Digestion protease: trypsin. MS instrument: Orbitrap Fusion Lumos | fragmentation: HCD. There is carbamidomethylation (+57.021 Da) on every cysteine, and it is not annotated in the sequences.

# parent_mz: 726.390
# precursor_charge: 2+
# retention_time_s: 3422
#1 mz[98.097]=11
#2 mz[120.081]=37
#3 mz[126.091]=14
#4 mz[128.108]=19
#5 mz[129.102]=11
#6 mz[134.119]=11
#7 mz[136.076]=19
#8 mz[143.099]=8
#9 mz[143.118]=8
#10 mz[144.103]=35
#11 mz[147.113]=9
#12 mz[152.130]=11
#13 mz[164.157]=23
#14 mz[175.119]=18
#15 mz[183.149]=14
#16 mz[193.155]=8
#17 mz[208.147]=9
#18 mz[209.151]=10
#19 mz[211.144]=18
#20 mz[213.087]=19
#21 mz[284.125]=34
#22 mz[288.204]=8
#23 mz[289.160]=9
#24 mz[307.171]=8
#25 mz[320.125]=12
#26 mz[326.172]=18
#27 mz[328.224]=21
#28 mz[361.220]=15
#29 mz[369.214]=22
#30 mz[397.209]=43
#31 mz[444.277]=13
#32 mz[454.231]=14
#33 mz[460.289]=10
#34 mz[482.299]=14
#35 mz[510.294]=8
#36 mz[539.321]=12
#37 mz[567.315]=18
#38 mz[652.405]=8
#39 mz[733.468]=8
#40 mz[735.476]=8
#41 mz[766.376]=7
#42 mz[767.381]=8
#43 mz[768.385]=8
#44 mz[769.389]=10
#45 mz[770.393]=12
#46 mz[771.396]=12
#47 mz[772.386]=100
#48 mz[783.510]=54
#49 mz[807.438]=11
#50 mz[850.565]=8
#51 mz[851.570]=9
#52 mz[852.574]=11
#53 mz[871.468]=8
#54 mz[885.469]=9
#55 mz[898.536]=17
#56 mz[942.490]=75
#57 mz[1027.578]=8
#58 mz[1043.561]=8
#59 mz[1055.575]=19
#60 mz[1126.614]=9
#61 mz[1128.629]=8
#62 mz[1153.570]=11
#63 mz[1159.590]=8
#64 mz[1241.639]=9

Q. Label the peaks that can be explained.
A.
* 175.119 = y1
* 288.204 = y2
* 772.386 = y6
* 885.469 = y7
* 942.490 = y8
* 1055.575 = y9
* 1126.614 = y10
* 1241.639 = y11
* 211.144 = b2
* 326.172 = b3
* 397.209 = b4
* 510.294 = b5
* 567.315 = b6
* 183.149 = a2
* 369.214 = a4
* 482.299 = a5
* 539.321 = a6
* 284.125 = internal PDA
* 454.231 = internal PDAIG

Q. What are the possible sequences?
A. LPDAIGIPEEELR
Conf.: 99%

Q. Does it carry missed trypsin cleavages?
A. The peptide contains none.